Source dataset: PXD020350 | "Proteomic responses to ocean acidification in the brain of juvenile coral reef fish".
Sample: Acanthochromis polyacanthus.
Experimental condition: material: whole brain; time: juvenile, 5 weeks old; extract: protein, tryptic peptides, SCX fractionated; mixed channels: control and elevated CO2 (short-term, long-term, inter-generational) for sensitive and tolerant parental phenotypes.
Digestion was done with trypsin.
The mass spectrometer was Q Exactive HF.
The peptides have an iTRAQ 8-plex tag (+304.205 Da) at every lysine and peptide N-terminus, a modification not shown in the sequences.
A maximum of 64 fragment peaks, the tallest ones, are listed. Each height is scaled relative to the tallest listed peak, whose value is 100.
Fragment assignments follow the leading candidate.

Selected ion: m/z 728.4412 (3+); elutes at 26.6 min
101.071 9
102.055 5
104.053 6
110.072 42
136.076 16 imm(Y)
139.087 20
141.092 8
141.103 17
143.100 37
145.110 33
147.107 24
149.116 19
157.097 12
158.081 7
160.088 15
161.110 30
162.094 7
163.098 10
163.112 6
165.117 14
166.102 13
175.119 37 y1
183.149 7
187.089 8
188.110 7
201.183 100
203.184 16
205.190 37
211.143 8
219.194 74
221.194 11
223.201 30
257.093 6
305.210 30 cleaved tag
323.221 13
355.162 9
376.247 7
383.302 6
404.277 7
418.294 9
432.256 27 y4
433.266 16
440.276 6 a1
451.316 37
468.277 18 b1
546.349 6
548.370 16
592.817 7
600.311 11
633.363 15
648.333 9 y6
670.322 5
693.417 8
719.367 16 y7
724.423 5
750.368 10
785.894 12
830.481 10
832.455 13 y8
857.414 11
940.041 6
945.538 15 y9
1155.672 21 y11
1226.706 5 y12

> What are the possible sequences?
YGKAPILIATDVASR, probability 0.99